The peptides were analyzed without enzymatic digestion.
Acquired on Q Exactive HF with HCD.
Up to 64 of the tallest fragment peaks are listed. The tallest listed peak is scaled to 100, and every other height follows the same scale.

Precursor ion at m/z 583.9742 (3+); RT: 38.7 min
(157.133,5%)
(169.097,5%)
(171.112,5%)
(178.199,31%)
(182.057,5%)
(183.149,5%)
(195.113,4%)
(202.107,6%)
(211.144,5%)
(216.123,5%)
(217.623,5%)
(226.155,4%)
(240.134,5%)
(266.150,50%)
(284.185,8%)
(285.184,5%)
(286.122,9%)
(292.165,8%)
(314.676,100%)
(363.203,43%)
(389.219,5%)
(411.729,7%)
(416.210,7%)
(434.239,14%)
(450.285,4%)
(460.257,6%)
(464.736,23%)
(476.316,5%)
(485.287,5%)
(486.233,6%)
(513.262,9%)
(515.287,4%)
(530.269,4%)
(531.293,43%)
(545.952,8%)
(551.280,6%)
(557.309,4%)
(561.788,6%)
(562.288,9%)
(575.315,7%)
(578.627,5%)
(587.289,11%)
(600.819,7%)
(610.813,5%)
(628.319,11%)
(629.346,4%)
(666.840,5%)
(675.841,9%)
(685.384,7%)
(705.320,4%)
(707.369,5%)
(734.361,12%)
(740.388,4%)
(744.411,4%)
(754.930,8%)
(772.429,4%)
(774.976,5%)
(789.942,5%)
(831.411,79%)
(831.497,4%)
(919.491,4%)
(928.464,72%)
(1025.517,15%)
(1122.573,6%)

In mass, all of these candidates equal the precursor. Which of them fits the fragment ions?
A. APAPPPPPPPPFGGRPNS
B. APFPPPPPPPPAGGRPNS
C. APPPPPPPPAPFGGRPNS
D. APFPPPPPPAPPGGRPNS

Answer: A
Matched b and y ions: 16 for A, 3 for B, 11 for C and 3 for D.

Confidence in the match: highly likely, 95%
Explained peaks: 530.269 (y5) | 587.289 (y6) | 734.361 (y7) | 831.411 (y8) | 416.210 (y8++) | 928.464 (y9) | 464.736 (y9++) | 1025.517 (y10) | 513.262 (y10++) | 1122.573 (y11) | 561.788 (y11++) | 707.369 (y14++) | 169.097 (b2) | 240.134 (b3) | 434.239 (b5) | 531.293 (b6) | 195.113 (PP internal) | 266.150 (PAP internal) | 292.165 (PPP internal) | 363.203 (PAPP internal) | 389.219 (PPPP internal) | 460.257 (PAPPP internal) | 557.309 (PAPPPP internal)